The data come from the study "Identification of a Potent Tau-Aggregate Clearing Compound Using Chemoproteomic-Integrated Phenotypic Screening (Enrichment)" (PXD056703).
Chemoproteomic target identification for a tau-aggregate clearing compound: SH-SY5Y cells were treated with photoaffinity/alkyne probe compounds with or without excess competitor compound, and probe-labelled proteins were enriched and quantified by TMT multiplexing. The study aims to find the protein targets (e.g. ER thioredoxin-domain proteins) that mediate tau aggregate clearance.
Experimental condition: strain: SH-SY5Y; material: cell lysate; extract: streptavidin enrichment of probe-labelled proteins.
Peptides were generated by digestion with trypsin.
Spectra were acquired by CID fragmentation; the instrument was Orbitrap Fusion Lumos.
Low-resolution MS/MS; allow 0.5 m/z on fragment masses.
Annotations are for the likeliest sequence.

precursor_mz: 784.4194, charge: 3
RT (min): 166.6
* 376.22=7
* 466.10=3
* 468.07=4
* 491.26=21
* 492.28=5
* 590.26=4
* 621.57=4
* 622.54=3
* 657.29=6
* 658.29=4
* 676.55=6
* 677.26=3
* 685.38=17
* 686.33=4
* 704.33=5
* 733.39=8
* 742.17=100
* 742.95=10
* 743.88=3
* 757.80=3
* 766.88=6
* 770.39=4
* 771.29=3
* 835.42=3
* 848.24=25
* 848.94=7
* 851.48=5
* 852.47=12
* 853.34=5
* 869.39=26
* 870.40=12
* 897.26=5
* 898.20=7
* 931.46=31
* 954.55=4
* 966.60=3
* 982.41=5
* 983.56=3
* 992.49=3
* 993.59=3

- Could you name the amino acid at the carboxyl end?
  Residue: lysine (K).

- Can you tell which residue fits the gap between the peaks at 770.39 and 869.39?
  Subtraction gives 99.00, which matches the residue mass of valine (V) (99.07).

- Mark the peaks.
  y1: 376.22
y2: 491.26
y3: 590.26
y4: 704.33
y6: 966.60
y9²⁺: 685.38
y10²⁺: 742.17
y12²⁺: 848.24
b6: 657.29
b7: 770.39
b8: 869.39
b9: 982.41
b16²⁺: 931.46
b8-NH3: 852.47
y2 13C: 492.28
b8-NH3 13C: 853.34
b8 13C: 870.40
b9 13C: 983.56

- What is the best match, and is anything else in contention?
  SNNEIVLVLQQFDFNVDK[TMT6plex] (confidence 0.99)

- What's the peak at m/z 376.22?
  At m/z 376.22 the ion is y1, which denotes the last residue (K), charge 1+.